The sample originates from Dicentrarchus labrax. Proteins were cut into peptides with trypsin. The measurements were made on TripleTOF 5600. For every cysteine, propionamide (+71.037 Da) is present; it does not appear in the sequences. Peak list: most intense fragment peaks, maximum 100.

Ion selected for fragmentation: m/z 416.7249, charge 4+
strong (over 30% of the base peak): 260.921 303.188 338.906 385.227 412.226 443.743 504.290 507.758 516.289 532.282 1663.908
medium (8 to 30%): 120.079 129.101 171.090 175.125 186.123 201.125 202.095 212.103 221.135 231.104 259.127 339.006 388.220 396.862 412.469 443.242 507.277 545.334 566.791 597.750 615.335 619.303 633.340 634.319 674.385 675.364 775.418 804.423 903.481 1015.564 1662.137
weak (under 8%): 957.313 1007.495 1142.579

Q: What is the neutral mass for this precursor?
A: Neutral mass: 1662.870 Da; formula: (m/z − 1.00728) × 4.

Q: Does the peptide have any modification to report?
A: Modifications to report: none.

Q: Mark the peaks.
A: 545.334 y4, 674.385 y5, 775.418 y6, 388.220 y6 2+, 903.481 y7, 566.791 y9 2+, 186.123 b2, 385.227 b4, 532.282 b5, 633.340 b6, 443.242 y7-H2O 2+, 443.743 y7-NH3 2+, 507.277 y8-H2O 2+, 507.758 y8-NH3 2+, 615.335 b6-H2O, 504.290 a5, 412.226 parent-H2O 4+, 412.469 parent-NH3 4+, 120.079 immonium F

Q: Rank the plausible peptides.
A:
#1 GKQAFTQQTEELKR | high

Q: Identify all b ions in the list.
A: b2, b4, b5 and b6.

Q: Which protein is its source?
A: Myosin heavy chain, fast skeletal muscle (LOC127353475, A0A8P4GDD8), residues 1299 to 1312; number of other genes with the same peptide: 2.